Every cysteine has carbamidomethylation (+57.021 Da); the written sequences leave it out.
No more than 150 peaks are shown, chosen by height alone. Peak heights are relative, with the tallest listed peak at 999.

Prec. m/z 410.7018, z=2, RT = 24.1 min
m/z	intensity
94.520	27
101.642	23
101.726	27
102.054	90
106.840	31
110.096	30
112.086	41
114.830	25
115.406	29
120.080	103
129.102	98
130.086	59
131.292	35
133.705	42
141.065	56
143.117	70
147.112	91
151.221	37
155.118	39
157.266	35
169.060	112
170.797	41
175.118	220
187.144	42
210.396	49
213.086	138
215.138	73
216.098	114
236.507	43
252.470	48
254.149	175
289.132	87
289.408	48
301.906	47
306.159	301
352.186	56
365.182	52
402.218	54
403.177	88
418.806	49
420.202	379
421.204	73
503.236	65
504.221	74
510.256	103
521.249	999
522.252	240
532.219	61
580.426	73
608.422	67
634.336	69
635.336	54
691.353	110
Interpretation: EGITNMR - confident
Elemental formula: C32H57N11O12S
Calculated monoisotopic mass: 819.3909 Da
Precursor mass error: -2.2 ppm
Matched intensity: 62%
Bonds covered: 6 of 6
Organism: Flavobacterium johnsoniae
Order not shown by the fragments: none
Peaks accounted for: 521.249 is y4 | 420.202 is y3 | 306.159 is y2 | 522.252 is y4 isotope | 175.118 is y1 | 216.098 is internal TN | 169.060 is b2-H2O | 691.353 is y6 | 102.054 is a1 | 403.177 is y3-NH3 | 289.132 is y2-NH3 | 504.221 is y4-NH3 | 421.204 is y3 isotope | 215.138 is internal IT | 634.336 is y5 | 503.236 is y4-H2O | 635.336 is y5 isotope | 187.144 is internal IT-CO | 112.086 is Imm-R-NH3

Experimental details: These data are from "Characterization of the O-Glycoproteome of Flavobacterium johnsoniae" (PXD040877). organism=Flavobacterium johnsoniae UW101. Conditions of this sample: strain: UW101; extract: SDS-PAGE gel bands, trypsin digest. Protein digestion was performed with trypsin. The data come from Orbitrap Fusion Lumos.